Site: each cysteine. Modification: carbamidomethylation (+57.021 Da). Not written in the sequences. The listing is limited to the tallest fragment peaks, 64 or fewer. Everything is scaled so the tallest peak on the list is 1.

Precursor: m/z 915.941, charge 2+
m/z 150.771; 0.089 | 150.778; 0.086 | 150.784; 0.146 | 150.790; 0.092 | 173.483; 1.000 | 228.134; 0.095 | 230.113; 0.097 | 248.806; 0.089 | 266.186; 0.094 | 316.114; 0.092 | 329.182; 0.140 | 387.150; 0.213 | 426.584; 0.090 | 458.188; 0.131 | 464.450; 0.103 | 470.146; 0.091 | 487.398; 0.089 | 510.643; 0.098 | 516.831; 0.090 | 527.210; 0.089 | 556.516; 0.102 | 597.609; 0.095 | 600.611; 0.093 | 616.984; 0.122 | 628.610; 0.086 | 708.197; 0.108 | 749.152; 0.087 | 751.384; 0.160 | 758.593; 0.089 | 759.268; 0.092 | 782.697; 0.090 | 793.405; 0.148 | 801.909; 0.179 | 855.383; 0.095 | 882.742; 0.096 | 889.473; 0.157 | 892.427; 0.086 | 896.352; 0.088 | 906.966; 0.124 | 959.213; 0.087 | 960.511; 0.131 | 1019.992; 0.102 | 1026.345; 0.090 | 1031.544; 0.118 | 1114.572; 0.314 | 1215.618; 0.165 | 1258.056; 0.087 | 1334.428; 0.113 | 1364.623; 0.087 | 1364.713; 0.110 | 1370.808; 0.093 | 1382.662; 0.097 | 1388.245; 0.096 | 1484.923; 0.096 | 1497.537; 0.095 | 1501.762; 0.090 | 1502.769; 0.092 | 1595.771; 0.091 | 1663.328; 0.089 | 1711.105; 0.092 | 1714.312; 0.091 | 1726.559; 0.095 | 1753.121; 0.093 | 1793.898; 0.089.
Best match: (+42.01)-SDAAASATPAAAAEELQSK
Chance of being right: 90%
Mods: acetylation on the N-terminus
Molecular formula: C75H123N21O32
Theoretical neutral mass: 1829.8643 Da
From protein: tyrosine--tRNA ligase (CHLRE_03g145727v5, A0A2K3DVA7)
Taxon: Chlamydomonas reinhardtii
Peak labels: 316.114 is b3, 387.150 is b4, 458.188 is b5, 527.210 is b6-18, 1114.572 is y11, 1215.618 is y12

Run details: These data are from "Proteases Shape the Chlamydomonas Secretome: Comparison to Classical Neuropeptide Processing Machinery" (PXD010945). The specimen is from Chlamydomonas reinhardtii. Proteins were proteolysed with trypsin. Fragmentation: HCD; instrument: Orbitrap Fusion.